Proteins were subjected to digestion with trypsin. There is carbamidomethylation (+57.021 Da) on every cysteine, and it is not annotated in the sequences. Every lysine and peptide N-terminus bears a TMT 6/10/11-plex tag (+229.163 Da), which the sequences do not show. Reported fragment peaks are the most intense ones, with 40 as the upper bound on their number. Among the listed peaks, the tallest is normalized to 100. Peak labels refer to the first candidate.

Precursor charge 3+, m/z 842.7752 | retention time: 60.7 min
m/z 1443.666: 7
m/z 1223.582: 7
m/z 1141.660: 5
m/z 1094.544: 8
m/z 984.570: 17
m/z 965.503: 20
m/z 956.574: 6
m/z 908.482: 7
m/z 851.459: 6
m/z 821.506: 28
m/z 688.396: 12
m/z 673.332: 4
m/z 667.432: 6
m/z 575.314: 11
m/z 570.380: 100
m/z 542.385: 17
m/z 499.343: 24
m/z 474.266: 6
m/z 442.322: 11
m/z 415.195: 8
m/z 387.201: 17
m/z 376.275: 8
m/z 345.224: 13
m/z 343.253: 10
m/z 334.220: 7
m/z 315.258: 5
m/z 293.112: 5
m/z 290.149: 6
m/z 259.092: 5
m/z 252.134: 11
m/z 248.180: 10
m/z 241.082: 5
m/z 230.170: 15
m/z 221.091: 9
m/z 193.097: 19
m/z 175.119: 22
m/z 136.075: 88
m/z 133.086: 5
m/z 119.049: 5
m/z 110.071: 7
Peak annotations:
570.380 → b4
136.075 → Y immonium
821.506 → b7
499.343 → b3
175.119 → y1
965.503 → y9
193.097 → GY-CO internal
542.385 → a4
984.570 → b8
230.170 → whole tag
345.224 → y3
688.396 → y6
575.314 → y5
442.322 → b2
252.134 → PPG internal
343.253 → b1
221.091 → GY internal
415.195 → PPGY internal
1094.544 → y10
908.482 → y8
1443.666 → y13
1223.582 → y11
851.459 → y7
956.574 → a8
474.266 → y4
667.432 → b5
241.082 → EE-H2O internal
293.112 → YE internal
315.258 → a1
259.092 → EE internal
Peptide: LVGAPPGYVGYEEGGYLTEAVR
Confidence in the match: 99%
PTMs: only the fixed ones
Formula: C113[13C]4H177N26[15N]O35
Calculated mass: 2525.3005 Da
Matched intensity: 88%
Bond coverage: 18 of 21
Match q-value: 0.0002
Neutral mass: 2525.304 Da